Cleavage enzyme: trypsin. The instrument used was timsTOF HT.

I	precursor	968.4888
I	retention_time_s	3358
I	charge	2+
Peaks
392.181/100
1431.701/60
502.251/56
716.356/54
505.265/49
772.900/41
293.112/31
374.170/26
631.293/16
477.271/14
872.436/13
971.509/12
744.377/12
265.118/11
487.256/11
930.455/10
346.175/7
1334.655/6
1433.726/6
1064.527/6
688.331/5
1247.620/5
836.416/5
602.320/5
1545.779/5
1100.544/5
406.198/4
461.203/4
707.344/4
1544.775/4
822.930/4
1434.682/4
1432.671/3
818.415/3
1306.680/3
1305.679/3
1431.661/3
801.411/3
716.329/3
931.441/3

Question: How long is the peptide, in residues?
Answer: The peptide has 16 residues.

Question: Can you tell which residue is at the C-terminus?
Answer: Lysine, written K.

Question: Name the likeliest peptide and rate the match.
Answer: EYVLPSFEVQLEPEEK
Confidence: almost certain, 99%

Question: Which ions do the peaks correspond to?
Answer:
* 392.181 = b(3)
* 1431.701 = y(12)
* 502.251 = y(4)
* 716.356 = y(12)++
* 505.265 = b(4)
* 772.900 = y(13)++
* 293.112 = b(2)
* 374.170 = b(3)-H2O
* 631.293 = y(5)
* 477.271 = a(4)
* 872.436 = y(7)
* 971.509 = y(8)
* 744.377 = y(6)
* 265.118 = a(2)
* 487.256 = b(4)-H2O
* 1334.655 = y(11)
* 1064.527 = b(9)
* 688.331 = internal PSFEVQ
* 1247.620 = y(10)
* 836.416 = b(7)
* 602.320 = b(5)
* 1545.779 = y(13) M+1
* 1100.544 = y(9)
* 461.203 = internal PSFE
* 707.344 = y(12)-H2O++
* 1544.775 = y(13)
* 818.415 = b(7)-H2O
* 1306.680 = b(11) M+1
* 1305.679 = b(11)

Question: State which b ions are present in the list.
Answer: b2, b3, b4, b5, b7, b9 and b11.

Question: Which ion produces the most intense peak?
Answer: m/z 392.181 is labelled b(3), which refers to the first 3 residues (EYV), charge 1+.

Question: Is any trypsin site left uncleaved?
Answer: Missed sites: 0.